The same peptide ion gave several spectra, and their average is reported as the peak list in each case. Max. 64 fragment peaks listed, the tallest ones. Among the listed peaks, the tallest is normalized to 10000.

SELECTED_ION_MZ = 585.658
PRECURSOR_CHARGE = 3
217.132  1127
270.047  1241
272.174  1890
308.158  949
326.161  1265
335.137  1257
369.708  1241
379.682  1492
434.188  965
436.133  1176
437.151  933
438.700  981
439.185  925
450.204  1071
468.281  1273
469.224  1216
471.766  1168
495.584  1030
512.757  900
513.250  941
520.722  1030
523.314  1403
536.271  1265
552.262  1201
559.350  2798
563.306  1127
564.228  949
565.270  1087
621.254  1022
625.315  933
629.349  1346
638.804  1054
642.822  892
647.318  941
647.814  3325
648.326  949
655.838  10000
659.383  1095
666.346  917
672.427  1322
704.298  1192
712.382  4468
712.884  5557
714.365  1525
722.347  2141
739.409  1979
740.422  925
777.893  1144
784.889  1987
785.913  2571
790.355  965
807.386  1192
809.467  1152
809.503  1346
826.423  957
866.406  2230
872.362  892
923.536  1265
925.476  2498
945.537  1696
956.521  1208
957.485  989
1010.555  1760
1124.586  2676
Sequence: ALFLWNSNHIEGLIK (confidence 0.99)
Modifications: none; Theoretical neutral mass: 1753.9515 Da; Matched intensity: 34%
Assignments:
559.350,y5
647.318,y11-NH3²⁺
655.838,y11²⁺
672.427,y6
712.382,y12²⁺
712.884,y12²⁺ M+1
785.913,y13²⁺
809.503,y7
923.536,y8
1010.555,y9
1124.586,y10

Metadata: Derived from Zea mays. Dissociation method: CID.